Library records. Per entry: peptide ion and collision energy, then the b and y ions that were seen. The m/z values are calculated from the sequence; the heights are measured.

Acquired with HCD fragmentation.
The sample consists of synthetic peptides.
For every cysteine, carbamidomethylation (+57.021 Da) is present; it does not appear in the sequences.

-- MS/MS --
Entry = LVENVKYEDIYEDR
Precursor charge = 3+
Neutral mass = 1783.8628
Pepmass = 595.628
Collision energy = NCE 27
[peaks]
1230.564 / 4 y9; 1203.626 / 1 b10; 1102.469 / 15 y8; 1090.542 / 7 b9; 975.515 / 1 b8; 939.405 / 7 y7; 836.397 / 23 y13²⁺; 810.363 / 8 y6
786.862 / 100 y12²⁺; 722.341 / 18 y11²⁺; 695.336 / 7 y5; 665.320 / 5 y10²⁺; 615.786 / 11 y9²⁺; 582.252 / 25 y4; 555.314 / 2 b5; 545.774 / 2 b9²⁺
456.245 / 1 b4; 419.188 / 8 y3; 348.172 / 1 y5²⁺; 342.208 / 1 b6²⁺; 342.202 / 1 b3; 291.630 / 3 y4²⁺; 290.146 / 6 y2; 213.160 / 23 b2
175.119 / 5 y1

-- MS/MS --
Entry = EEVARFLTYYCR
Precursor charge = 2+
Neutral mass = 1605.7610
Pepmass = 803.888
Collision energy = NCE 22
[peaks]
1432.657 / 14 b11; 1109.563 / 9 b9; 875.408 / 8 y6; 845.452 / 10 b7; 762.324 / 14 y5; 739.366 / 59 y11²⁺; 674.845 / 100 y10²⁺; 661.276 / 9 y4
589.792 / 7 y8²⁺; 585.299 / 8 b5; 335.150 / 8 y2; 259.092 / 9 b2; 175.119 / 27 y1

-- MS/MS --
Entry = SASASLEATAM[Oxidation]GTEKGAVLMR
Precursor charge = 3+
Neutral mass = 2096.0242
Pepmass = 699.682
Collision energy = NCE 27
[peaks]
969.985 / 48 y19²⁺; 926.469 / 35 y18²⁺; 890.950 / 80 y17²⁺; 847.434 / 55 y16²⁺; 790.892 / 100 y15²⁺; 726.371 / 55 y14²⁺; 690.852 / 88 y13²⁺; 640.328 / 17 y12²⁺
604.810 / 10 y11²⁺; 404.178 / 11 b5; 246.108 / 18 b3; 159.076 / 38 b2

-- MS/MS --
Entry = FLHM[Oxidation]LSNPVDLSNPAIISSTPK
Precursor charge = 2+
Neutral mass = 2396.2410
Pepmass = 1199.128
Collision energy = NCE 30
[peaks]
1853.001 / 13 y18; 1739.917 / 26 y17; 1652.885 / 19 y16; 1538.842 / 100 y15; 1484.720 / 16 b13; 1370.677 / 8 b12; 1342.721 / 32 y13; 1283.645 / 15 b11
1227.694 / 30 y12; 1170.561 / 17 b10; 1114.610 / 32 y11; 1069.052 / 45 y20²⁺; 1055.534 / 12 b9; 1027.578 / 21 y10; 913.535 / 53 y9; 883.451 / 11 b16²⁺
859.413 / 54 b7; 826.909 / 12 b15²⁺; 745.370 / 23 b6; 658.338 / 47 b5; 632.361 / 43 y6; 545.254 / 46 b4; 519.277 / 50 y5; 432.245 / 8 y4
398.219 / 67 b3; 345.213 / 15 y3; 244.166 / 71 y2; 147.113 / 5 y1

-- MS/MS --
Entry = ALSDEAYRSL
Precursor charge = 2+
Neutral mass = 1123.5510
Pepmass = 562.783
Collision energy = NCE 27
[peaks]
1053.521 / 1 y9; 993.464 / 1 b9; 940.437 / 100 y8; 906.432 / 3 b8; 853.405 / 22 y7; 750.330 / 1 b7; 738.378 / 22 y6; 609.336 / 26 y5
587.267 / 1 b6; 538.298 / 18 y4; 527.264 / 2 y9²⁺; 516.230 / 2 b5; 497.235 / 1 b9²⁺; 470.722 / 2 y8²⁺; 427.206 / 1 y7²⁺; 387.187 / 2 b4
375.235 / 7 y3; 369.693 / 1 y6²⁺; 272.160 / 6 b3; 219.134 / 3 y2; 185.128 / 28 b2; 132.102 / 2 y1

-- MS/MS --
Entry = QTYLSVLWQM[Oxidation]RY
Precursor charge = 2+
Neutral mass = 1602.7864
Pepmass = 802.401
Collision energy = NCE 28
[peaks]
1475.735 / 5 y11; 1374.688 / 30 y10; 1211.624 / 36 y9; 1098.540 / 99 y8; 1011.508 / 41 y7; 912.440 / 100 y6; 805.445 / 3 b7; 799.356 / 94 y5
711.864 / 3 b11²⁺; 692.361 / 4 b6; 613.276 / 49 y4; 593.293 / 4 b5; 506.261 / 13 b4; 506.258 / 13 y7²⁺; 485.218 / 19 y3; 456.723 / 3 y6²⁺
393.177 / 31 b3; 338.182 / 12 y2; 230.114 / 46 b2

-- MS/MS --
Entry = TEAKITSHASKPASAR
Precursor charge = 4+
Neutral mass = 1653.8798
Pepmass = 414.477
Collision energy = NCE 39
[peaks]
1011.533 / 4 y10; 939.489 / 1 b9; 924.501 / 3 y9; 787.442 / 35 y8; 716.405 / 36 y7; 629.373 / 10 y6; 613.336 / 8 y12²⁺; 556.794 / 11 y11²⁺
543.314 / 2 b5; 506.270 / 8 y10²⁺; 501.278 / 100 y5; 462.754 / 17 y9²⁺; 434.730 / 1 b8²⁺; 404.225 / 42 y4; 394.225 / 5 y8²⁺; 366.200 / 2 b7²⁺
333.188 / 28 y3; 315.190 / 1 y6²⁺; 308.839 / 3 y9³⁺; 302.135 / 3 b3; 251.143 / 16 y5²⁺; 246.156 / 4 y2; 231.098 / 20 b2; 175.119 / 22 y1

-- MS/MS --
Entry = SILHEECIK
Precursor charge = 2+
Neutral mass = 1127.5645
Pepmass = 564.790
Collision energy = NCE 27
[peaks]
982.466 / 8 b8; 928.456 / 40 y7; 869.382 / 12 b7; 815.372 / 53 y6; 709.352 / 5 b6; 678.313 / 35 y5; 580.309 / 6 b5; 549.270 / 11 y4
521.273 / 7 y8²⁺; 464.731 / 100 y7²⁺; 451.266 / 9 b4; 435.195 / 2 b7²⁺; 420.228 / 5 y3; 408.189 / 64 y6²⁺; 314.207 / 5 b3; 260.197 / 3 y2
201.123 / 31 b2; 147.113 / 12 y1

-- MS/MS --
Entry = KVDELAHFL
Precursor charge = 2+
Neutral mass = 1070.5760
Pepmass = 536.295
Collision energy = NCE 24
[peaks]
943.488 / 40 y8; 844.420 / 59 y7; 793.420 / 65 b7; 729.393 / 15 y6; 656.361 / 24 b6; 600.350 / 14 y5; 585.324 / 5 b5; 487.266 / 17 y4
472.240 / 6 b4; 416.229 / 24 y3; 397.214 / 100 b7²⁺; 343.198 / 10 b3; 279.170 / 63 y2; 228.171 / 18 b2; 132.102 / 23 y1

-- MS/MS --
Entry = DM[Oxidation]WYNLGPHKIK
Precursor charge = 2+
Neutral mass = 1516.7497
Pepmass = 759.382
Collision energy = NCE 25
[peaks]
1371.651 / 7 b11; 1258.567 / 21 b10; 1255.695 / 50 y10; 1130.472 / 9 b9; 1069.615 / 79 y9; 906.552 / 69 y8; 839.339 / 24 b6; 792.509 / 40 y7
701.869 / 89 y11²⁺; 686.329 / 38 b11²⁺; 679.425 / 77 y6; 629.787 / 8 b10²⁺; 628.351 / 78 y10²⁺; 622.404 / 38 y5; 612.212 / 18 b4; 535.311 / 9 y9²⁺
449.149 / 53 b3; 388.292 / 28 y3; 263.070 / 100 b2; 260.197 / 34 y2; 147.113 / 27 y1

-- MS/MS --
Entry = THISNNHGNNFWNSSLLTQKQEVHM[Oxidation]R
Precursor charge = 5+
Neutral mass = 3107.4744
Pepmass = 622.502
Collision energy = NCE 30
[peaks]
1236.550 / 3 b11; 1172.584 / 4 y9; 1089.482 / 3 b10; 943.478 / 9 y7; 936.973 / 8 y15²⁺; 855.872 / 3 b15²⁺; 843.933 / 30 y14²⁺; 815.383 / 21 y6
812.356 / 3 b14²⁺; 804.375 / 4 b7; 786.912 / 26 y13²⁺; 768.840 / 20 b13²⁺; 743.396 / 30 y12²⁺; 699.880 / 31 y11²⁺; 687.324 / 12 y5; 643.338 / 58 y10²⁺
618.779 / 100 b11²⁺; 586.796 / 53 y9²⁺; 558.282 / 9 y4; 545.245 / 76 b10²⁺; 524.944 / 4 y13³⁺; 488.223 / 8 b9²⁺; 474.881 / 3 b12³⁺; 472.243 / 4 y7²⁺
466.922 / 3 y11³⁺; 459.213 / 14 y3; 429.228 / 4 y10³⁺; 391.533 / 3 y9³⁺; 352.198 / 20 b3; 322.154 / 8 y2; 279.644 / 2 y4²⁺; 239.114 / 46 b2
230.110 / 3 y3²⁺; 175.119 / 8 y1